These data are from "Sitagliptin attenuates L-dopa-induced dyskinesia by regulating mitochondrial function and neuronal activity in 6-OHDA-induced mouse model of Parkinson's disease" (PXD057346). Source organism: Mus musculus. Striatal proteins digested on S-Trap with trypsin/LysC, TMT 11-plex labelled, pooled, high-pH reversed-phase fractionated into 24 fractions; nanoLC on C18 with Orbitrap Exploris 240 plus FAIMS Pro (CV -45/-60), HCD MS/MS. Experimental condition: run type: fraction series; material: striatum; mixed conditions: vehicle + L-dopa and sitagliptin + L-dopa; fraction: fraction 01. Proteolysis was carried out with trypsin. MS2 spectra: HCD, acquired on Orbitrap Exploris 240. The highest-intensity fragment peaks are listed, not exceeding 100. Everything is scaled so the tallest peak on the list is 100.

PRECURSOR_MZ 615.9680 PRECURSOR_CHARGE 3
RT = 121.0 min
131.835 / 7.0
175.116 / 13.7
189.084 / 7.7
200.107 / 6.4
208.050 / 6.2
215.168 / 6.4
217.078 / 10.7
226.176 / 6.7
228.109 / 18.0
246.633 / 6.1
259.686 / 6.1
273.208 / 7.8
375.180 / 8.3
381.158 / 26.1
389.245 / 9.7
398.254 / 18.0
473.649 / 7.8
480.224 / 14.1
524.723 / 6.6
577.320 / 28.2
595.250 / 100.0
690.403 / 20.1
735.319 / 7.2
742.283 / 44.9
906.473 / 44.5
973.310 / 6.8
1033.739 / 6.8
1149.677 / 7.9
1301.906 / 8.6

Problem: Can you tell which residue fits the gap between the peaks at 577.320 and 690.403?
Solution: Gap 113.083: leucine or isoleucine (L/I), residue mass 113.084.

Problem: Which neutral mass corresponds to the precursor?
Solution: Applying (m/z − 1.00728) × 3 yields 1844.882 Da.

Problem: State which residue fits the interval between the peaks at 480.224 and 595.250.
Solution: Delta = 115.026; match: aspartate (D) (residue mass 115.027).

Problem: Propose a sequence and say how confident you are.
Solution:
1. [+229.1629]-C[+47.9847]VDM[+15.9949]VVSELTSTIR [probable, 90%]

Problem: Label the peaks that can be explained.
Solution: b3 (595.25), b4 (742.28), y8 (906.47), y5 (577.32), b1 (381.16), y6 (690.40), b2 (480.22), y1 (175.12), int. SE (217.08), y3 (389.25), int. TS (189.08)

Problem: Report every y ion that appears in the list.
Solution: y1, y3, y5, y6 and y8.

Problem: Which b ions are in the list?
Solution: b1, b2, b3 and b4.